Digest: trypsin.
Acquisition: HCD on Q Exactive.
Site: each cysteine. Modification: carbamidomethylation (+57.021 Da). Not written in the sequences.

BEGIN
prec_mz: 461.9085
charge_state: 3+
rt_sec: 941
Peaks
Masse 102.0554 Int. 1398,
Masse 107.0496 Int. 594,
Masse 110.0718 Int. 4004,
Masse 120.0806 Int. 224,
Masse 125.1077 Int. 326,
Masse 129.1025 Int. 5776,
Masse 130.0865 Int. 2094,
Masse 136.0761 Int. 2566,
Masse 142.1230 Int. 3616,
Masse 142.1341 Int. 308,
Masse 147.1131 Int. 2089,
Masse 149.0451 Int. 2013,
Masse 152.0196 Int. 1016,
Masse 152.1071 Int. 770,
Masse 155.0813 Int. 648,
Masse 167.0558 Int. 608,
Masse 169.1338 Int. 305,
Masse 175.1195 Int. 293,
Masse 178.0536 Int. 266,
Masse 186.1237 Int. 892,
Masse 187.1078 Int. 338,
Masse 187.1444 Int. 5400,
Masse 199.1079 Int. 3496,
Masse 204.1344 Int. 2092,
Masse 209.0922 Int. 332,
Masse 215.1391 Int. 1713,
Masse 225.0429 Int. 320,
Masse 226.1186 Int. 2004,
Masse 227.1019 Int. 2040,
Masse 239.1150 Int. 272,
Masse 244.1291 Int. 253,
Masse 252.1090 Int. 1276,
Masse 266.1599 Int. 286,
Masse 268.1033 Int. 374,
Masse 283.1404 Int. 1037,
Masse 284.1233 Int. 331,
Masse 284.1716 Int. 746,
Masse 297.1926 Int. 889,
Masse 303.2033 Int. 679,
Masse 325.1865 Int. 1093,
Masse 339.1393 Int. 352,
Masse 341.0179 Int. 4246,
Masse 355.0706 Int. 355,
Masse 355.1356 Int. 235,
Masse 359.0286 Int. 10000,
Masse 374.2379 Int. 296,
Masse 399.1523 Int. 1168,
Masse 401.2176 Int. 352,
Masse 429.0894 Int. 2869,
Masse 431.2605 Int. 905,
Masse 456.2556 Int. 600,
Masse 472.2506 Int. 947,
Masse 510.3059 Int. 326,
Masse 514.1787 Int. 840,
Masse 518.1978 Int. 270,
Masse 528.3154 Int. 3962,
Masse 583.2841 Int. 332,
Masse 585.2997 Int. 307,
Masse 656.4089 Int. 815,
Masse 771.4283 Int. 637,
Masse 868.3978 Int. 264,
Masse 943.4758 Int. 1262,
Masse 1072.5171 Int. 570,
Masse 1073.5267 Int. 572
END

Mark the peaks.
ion	m/z
y1 +K	147.1131
y2 +G	204.1344
y3 +V	303.2033
y3++	152.1071
y4 +A	374.2379
y5 +G	431.2605
y6 +P	528.3154
y7 +K	656.4089
y8 +D	771.4283
y10 +GD	943.4758
y10++	472.2506
y11 +E	1072.5171
y12++ +P	585.2997
b2 +IT	215.1391
y1-H2O	129.1025
y1-NH3	130.0865
y2-H2O	186.1237
y2-NH3	187.1078
a2	187.1444
int. PGA	226.1186
int. PEG	284.1233
int. PGAV	325.1865
int. PEGD	399.1523
int. PEGDD	514.1787
imm(E)	102.0554
y11 isotope	1073.5267

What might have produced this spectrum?
ITPEGDDKPGAVGK (very high, 99%)

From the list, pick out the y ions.
y1, y2, y3, y4, y5, y6, y7, y8, y10, y11 and y12.